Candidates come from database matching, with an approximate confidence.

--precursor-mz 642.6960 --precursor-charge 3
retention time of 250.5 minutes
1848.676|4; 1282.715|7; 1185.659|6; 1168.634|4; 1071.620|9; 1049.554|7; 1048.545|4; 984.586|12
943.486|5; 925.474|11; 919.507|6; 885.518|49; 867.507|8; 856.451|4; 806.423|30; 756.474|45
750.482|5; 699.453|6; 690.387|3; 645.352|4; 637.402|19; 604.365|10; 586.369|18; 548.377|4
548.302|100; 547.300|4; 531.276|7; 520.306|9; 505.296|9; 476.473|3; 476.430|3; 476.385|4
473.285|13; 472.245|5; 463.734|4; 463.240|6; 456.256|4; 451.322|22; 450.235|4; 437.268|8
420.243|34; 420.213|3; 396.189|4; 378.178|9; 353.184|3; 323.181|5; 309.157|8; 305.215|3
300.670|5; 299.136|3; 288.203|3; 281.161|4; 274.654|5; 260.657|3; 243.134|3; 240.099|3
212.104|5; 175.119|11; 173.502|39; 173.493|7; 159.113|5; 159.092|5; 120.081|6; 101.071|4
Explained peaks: 451.322 -> y1 +K[+304.2071], 637.402 -> y2 +W, 750.482 -> y3 +L, 505.296 -> b2 +[+304.2071]-EA, 604.365 -> b3 +V, 806.423 -> b5 +SD, 919.507 -> b6 +L, 1048.545 -> b7 +E, 101.071 -> imm Q, 159.092 -> imm W, 305.215 -> intact tag
Interpretation: [+304.2071]-EAVSDLEQLWK[+304.2071], fairly confident
Mods: a TMTpro tag on the N-terminus and a TMTpro tag on K11; Calculated mass: 1925.0755 Da; Explained intensity: 18%; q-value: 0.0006; Protein match: Signal recognition particle subunit SRP72 (Srp72, F8VQC1); Residues the ladder does not order: E1-A2, S4-D5
Probable second peptide in the scan: [+304.2071]-DQPPNSVEGLLNALR [z=3] - 175.119 -> y1, 288.203 -> y2, 473.285 -> y4, 548.302 -> b2, 586.369 -> y5, 645.352 -> b3, 699.453 -> y6, 756.474 -> y7, 856.451 -> b5, 885.518 -> y8, 943.486 -> b6, 984.586 -> y9, 1071.620 -> y10, 1185.659 -> y11, 1282.715 -> y12

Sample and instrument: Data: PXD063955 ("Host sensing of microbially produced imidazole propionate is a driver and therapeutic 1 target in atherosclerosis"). The sample derives from Mus musculus. Cells lysed in 2% SDS/TCEP buffer with protease and phosphatase inhibitors, boiled, clarified; protein digested and analysed by LC-MS/MS on an Orbitrap Fusion, likely isobaric-labelled multiplexes with peptide fractions. The proteins underwent trypsin digestion. Fragment spectra were generated by HCD and measured on Orbitrap Fusion.